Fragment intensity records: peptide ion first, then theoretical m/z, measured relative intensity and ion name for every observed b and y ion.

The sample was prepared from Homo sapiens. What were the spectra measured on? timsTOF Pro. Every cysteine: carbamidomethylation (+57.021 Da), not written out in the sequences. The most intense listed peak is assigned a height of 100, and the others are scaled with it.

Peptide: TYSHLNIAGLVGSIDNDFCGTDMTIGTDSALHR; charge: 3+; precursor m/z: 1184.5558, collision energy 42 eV
1634.726;31 (y15)
1362.124;65 (y26(2+))
1070.563;18 (b10)
1070.559;34 (y10)
900.457;56 (b8)
891.401;62 (y16(2+))
856.427;44 (y8)
829.420;15 (b7)
602.293;100 (b5)
601.303;60 (y11(2+))

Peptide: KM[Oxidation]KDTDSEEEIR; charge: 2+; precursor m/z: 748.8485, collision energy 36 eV
1209.494;45 (b10)
1093.464;41 (y9)
978.437;41 (y8)
877.390;51 (y7)
762.363;60 (y6)
735.334;75 (b6)
546.288;100 (y4)
519.260;81 (b4)
417.246;72 (y3)
288.203;71 (y2)

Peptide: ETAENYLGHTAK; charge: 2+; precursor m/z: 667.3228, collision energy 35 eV
1204.596;12 (y11)
1187.533;9 (b11)
1116.496;14 (b10)
1103.548;44 (y10)
1032.511;100 (y9)
1015.448;6 (b9)
903.468;74 (y8)
878.389;13 (b8)
821.368;12 (b7)
789.425;69 (y7)
708.284;12 (b6)
626.362;52 (y6)
513.278;18 (y5)
456.257;21 (y4)
431.177;20 (b4)
319.198;30 (y3)
302.135;20 (b3)
231.098;23 (b2)
218.150;10 (y2)

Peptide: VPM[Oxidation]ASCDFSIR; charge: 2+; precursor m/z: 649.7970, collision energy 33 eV
1102.466;44 (y9)
955.430;41 (y8)
884.393;32 (y7)
797.361;72 (y6)
637.330;70 (y5)
522.303;100 (y4)
502.233;61 (b5)
375.235;30 (y3)

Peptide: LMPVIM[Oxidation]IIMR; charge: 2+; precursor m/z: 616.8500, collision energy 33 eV
988.568;21 (y8)
891.515;25 (y7)
792.447;100 (y6)
679.363;95 (y5)
532.328;38 (y4)

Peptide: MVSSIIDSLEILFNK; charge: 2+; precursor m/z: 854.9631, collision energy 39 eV
1478.810;22 (y13)
1391.778;100 (y12)
1191.662;19 (y10)
1188.618;58 (b11)
1078.578;73 (y9)
963.551;57 (y8)
876.519;20 (y7)
833.407;73 (b8)
763.435;35 (y6)
634.392;87 (y5)
631.348;60 (b6)
521.308;88 (y4)
518.264;43 (b5)
408.224;43 (y3)
318.148;73 (b3)
231.116;76 (b2)

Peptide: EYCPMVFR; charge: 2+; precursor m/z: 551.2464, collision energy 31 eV
972.443;16 (y7)
809.380;42 (y6)
649.349;100 (y5)
552.296;42 (y4)
453.144;34 (b3)
421.256;27 (y3)
322.187;27 (y2)

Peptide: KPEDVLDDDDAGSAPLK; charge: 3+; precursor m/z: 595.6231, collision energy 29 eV
1142.485;76 (b10)
1103.485;22 (y11)
1027.458;45 (b9)
988.458;70 (y10)
912.431;37 (b8)
873.431;40 (y9)
797.404;42 (b7)
758.404;49 (y8)
682.377;100 (b6)
643.377;84 (y7)
572.340;64 (y6)
571.746;67 (b10(2+))
569.293;82 (b5)
515.319;58 (y5)
470.225;57 (b4)
428.287;76 (y4)
357.250;32 (y3)
355.198;55 (b3)

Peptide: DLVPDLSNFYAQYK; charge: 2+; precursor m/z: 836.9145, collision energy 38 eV
1345.642;87 (y11)
1248.589;20 (y10)
1133.563;72 (y9)
1020.479;100 (y8)
933.446;87 (y7)
819.404;38 (y6)
740.383;63 (b7)
672.335;52 (y5)
653.350;67 (b6)
509.272;98 (y4)
438.235;84 (y3)
328.187;53 (b3)
310.176;79 (y2)
229.118;73 (b2)

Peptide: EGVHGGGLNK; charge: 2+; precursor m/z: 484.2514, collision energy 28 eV
707.347;43 (b8)
682.363;84 (y7)
594.263;34 (b7)
545.304;55 (y6)
537.242;49 (b6)
480.220;48 (b5)
423.199;100 (b4)
374.240;66 (y3)

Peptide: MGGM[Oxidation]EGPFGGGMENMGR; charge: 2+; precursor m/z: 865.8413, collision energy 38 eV
1209.514;35 (y12)
1152.492;47 (y11)
1125.416;37 (b12)
994.376;46 (b11)
908.371;31 (y9)
851.350;77 (y8)
823.311;100 (b8)
794.328;75 (y7)
737.307;31 (y6)
579.190;58 (b6)
522.169;86 (b5)
477.224;73 (y4)
393.126;53 (b4)

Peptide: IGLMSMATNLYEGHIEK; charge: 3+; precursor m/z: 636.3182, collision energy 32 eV
1274.638;56 (y11)
1203.600;60 (y10)
1102.553;11 (y9)
1032.522;22 (b10)
988.510;45 (y8)
897.432;63 (y16(2+))
875.426;100 (y7)
812.379;64 (y14(2+))
805.395;39 (b8)
746.859;62 (y13(2+))
712.362;25 (y6)
704.347;34 (b7)
703.343;59 (y12(2+))
637.822;53 (y11(2+))
633.310;72 (b6)
602.304;59 (y10(2+))
583.320;52 (y5)
526.298;51 (y4)
502.269;35 (b5)
389.239;67 (y3)